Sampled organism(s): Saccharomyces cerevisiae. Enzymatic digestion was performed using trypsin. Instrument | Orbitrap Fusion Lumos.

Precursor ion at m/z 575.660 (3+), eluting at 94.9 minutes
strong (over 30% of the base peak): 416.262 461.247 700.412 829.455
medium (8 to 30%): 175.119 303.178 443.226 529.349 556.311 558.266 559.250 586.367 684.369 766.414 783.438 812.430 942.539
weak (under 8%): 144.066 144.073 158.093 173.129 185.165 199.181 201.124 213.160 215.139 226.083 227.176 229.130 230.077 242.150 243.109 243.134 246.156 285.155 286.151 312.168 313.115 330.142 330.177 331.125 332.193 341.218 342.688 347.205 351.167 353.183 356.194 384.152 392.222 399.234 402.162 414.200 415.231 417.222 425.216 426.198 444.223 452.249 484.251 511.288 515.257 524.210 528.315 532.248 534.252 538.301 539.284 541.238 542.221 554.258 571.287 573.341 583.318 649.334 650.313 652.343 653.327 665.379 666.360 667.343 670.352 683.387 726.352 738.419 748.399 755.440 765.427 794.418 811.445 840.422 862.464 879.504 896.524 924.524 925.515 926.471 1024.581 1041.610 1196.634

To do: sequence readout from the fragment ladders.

Precursor: m/z 575.660; charge: 3+; neutral mass: 1723.958 Da.

y series, C-terminal end first, starting from the mass of water plus a proton (19.018):
y1 175.119: +156.101 = R
y2 303.178: +128.059 = Q
y3 416.262: +113.084 = L/I
y4 529.349: +113.087 = L/I
y5 586.367: +57.018 = G
y6 700.412: +114.045 = N
y7 829.455: +129.043 = E
y8 942.539: +113.084 = L/I
y9 1041.610: +99.071 = V
Gap between the last y ion and the whole peptide (MH+): 683.36 = a gap, left open

The b ions, taken from the N-terminus, build up from a proton (1.007):
b2 201.124: +200.117 = possibly L/I + S, or T + V
b4 443.226: +242.102 = possibly N + Q
b5 556.311: +113.085 = L/I
b6 684.369: +128.058 = Q
b7 783.438: +99.069 = V
b8 896.524: +113.086 = L/I
b ion 1196.634: +300.110 = possibly H + Y, or N + W

So far the sequence reads <200.117><242.102>LQVLENGLLQR, with masses in place of the unread parts. Mass does not tell L from I, so L stands for either.

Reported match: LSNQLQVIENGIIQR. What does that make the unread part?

LS weighs 200.116, for the gap of 200.117.
NQ weighs 242.102, for the gap of 242.102.
Its calculated mass is 1723.958 Da, and the precursor gives 1723.958.

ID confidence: 99%
Ions assigned:
m/z 158.093: y1-NH3
m/z 173.129: a2
m/z 175.119: y1
m/z 185.165: int(VI-CO)
m/z 199.181: int(II-CO)
m/z 201.124: b2
m/z 213.160: int(VI)
m/z 215.139: int(IE-CO)
m/z 227.176: int(II)
m/z 242.150: int(QL)
m/z 243.109: int(NQ)
m/z 243.134: int(IE)
m/z 285.155: int(NGI)
m/z 286.151: y2-NH3
m/z 303.178: y2
m/z 330.142: int(SNQ)
m/z 341.218: int(LQV)
m/z 356.194: int(NQL)
m/z 399.234: y3-NH3
m/z 414.200: int(IENG)
m/z 415.231: y7 2+
m/z 416.262: y3
m/z 425.216: b4-H2O
m/z 426.198: b4-NH3
m/z 443.226: b4
m/z 484.251: int(NQLQ)
m/z 528.315: a5
m/z 529.349: y4
m/z 538.301: b5-H2O
m/z 539.284: b5-NH3
m/z 556.311: b5
m/z 586.367: y5
m/z 666.360: b6-H2O
m/z 667.343: b6-NH3
m/z 683.387: y6-NH3
m/z 684.369: b6
m/z 700.412: y6
m/z 755.440: a7
m/z 765.427: b7-H2O
m/z 766.414: b7-NH3
m/z 783.438: b7
m/z 811.445: y7-H2O
m/z 812.430: y7-NH3
m/z 829.455: y7
m/z 879.504: b8-NH3
m/z 896.524: b8
m/z 924.524: y8-H2O
m/z 925.515: y8-NH3
m/z 942.539: y8
m/z 1024.581: y9-NH3
m/z 1041.610: y9
m/z 1196.634: b11